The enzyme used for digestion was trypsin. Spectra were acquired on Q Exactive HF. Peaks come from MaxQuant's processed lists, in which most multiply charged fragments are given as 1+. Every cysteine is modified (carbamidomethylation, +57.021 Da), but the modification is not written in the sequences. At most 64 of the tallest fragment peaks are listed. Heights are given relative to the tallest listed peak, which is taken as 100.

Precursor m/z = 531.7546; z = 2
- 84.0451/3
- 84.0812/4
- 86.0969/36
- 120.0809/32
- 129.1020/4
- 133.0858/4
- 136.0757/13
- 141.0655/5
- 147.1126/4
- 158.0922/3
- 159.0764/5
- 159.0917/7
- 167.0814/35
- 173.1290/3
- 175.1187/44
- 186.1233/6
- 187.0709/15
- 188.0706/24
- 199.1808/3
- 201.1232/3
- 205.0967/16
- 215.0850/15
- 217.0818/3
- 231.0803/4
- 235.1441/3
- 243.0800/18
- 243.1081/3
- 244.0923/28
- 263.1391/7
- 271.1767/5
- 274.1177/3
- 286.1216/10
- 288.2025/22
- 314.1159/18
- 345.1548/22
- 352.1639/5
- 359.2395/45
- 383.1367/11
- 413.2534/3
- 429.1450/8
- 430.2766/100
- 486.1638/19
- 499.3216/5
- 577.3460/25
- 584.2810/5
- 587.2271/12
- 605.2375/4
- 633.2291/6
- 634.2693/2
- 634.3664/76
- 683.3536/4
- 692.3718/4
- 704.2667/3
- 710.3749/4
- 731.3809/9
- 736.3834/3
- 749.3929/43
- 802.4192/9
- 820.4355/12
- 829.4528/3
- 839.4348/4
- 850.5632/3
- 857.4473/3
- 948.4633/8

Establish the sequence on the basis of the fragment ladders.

The precursor m/z of 531.7546 at charge 2+ translates to a neutral mass of 1061.495 Da.

y ladder, starting at 19.018 for water plus a proton, read from the C-terminus:
y1 175.1187: +156.1009 = R
y2 288.2025: +113.0838 = L/I
y3 359.2395: +71.0370 = A
y4 430.2766: +71.0371 = A
y5 577.3460: +147.0694 = F
y6 634.3664: +57.0204 = G
y7 749.3929: +115.0265 = D
y8 820.4355: +71.0426 = A
The whole peptide (MH+) lies 242.07 above the last y ion, matching a gap (residues unknown)

From a start of one proton (1.007), the b ions read from the N-terminal end:
b 243.0800: +242.0727 = a gap (residues unknown)
b 314.1159: +71.0359 = A
b 429.1450: +115.0291 = D
b 486.1638: +57.0188 = G
b 633.2291: +147.0653 = F
b 704.2667: +71.0376 = A
Delta mass, final b ion to full peptide (MH+ minus water): 340.22 = a gap (residues unknown)

Sequence with mass gaps: <242.0727>ADGFAALR. Mass does not tell L from I, so L stands for either.

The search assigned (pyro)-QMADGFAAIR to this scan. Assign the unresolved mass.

242.0727 = (pyro)-QM (calculated 242.073)
The peptide's calculated mass is 1061.496 Da.

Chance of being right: 0.99
Ion assignments: 84.0451 a1, 86.0969 Imm-L/I, 120.0809 Imm-F, 158.0922 y1-17, 159.0764 int. AD-28, 175.1187 y1, 187.0709 int. AD, 205.0967 int. GF, 215.0850 a2, 243.0800 b2, 244.0923 int. ADG, 271.1767 y2-17, 286.1216 a3, 288.2025 y2, 314.1159 b3, 359.2395 y3, 413.2534 y4-17, 429.1450 b4, 430.2766 y4, 486.1638 b5, 577.3460 y5, 605.2375 a6, 633.2291 b6, 634.3664 y6, 704.2667 b7, 731.3809 y7-18, 749.3929 y7, 802.4192 y8-18, 820.4355 y8